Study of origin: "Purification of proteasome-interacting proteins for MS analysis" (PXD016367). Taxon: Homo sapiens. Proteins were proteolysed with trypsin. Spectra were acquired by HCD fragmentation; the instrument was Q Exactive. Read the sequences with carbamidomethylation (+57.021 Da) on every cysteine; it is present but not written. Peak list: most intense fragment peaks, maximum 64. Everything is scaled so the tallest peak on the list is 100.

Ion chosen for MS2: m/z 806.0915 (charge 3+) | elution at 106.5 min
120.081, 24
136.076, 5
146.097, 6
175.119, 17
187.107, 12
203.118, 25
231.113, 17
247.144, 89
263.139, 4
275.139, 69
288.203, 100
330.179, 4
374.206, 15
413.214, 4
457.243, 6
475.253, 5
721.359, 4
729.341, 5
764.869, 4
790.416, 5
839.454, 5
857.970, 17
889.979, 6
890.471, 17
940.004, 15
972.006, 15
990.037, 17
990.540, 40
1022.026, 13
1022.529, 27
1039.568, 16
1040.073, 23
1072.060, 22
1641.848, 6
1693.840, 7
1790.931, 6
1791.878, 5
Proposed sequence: (+26)-TFVTYTVYVSM(ox)IALERPDLR [0.35]
Neutral mass: 2415.253 Da
Annotated peaks: 175.119 [y1] | 288.203 [y2] | 839.454 [y14²⁺] | 889.979 [y15²⁺] | 1022.026 [y17²⁺] | 275.139 [b2] | 374.206 [b3] | 475.253 [b4] | 990.037 [y17-CH4SO²⁺] | 457.243 [b4-H2O] | 721.359 [b6-H2O] | 247.144 [a2] | 187.107 [VS internal] | 263.139 [VY internal] | 120.081 [imm. F] | 136.076 [imm. Y] | 990.540 [y17-CH4SO²⁺ M+1] | 1022.529 [y17²⁺ M+1]